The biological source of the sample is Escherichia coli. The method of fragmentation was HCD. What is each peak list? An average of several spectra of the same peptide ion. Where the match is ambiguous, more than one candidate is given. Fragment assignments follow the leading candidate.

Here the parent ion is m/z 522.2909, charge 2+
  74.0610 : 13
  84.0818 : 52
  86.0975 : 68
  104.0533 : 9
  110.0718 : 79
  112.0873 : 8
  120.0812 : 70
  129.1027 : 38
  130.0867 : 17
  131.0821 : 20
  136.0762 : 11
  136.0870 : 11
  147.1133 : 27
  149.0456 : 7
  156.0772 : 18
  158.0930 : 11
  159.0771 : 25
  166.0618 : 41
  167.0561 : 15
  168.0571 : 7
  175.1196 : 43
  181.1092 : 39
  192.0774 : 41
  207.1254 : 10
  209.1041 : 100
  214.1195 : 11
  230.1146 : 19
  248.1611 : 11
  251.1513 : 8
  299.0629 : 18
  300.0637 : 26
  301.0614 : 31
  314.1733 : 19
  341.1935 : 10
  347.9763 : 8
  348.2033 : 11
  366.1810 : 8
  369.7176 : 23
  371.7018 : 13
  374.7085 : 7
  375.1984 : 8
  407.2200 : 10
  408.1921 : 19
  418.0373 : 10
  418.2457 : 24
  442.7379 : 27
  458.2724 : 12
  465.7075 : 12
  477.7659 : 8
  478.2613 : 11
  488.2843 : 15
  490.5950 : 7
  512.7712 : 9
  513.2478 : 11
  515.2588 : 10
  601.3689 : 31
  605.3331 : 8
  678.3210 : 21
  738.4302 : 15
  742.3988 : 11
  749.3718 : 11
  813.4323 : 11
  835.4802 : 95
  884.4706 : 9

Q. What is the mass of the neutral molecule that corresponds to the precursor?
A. Evaluating 2 × (m/z − 1.00728) gives 1042.567 Da.

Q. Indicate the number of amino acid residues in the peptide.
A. A total of 9 residues.

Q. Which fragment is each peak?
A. 86.0975 = immonium L/I, 110.0718 = immonium H, 112.0873 = immonium R-NH3, 158.0930 = y1-NH3, 175.1196 = y1, 181.1092 = a2, 209.1041 = b2, 251.1513 = int(HL), 314.1733 = int(LAE), 348.2033 = int(PHL), 369.7176 = y6(2+), 375.1984 = y3, 418.2457 = y7(2+), 477.7659 = y8-H2O(2+), 478.2613 = y8-NH3(2+), 488.2843 = y4, 601.3689 = y5, 738.4302 = y6, 835.4802 = y7

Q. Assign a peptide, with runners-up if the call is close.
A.
- AHPHLLAER, probability 99%

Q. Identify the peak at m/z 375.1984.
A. The ion at m/z 375.1984 is y3, corresponding to the last 3 residues (AER), charge 1+.

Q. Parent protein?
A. Regulatory ATPase RavA (ravA, P31473), residues 2 to 10.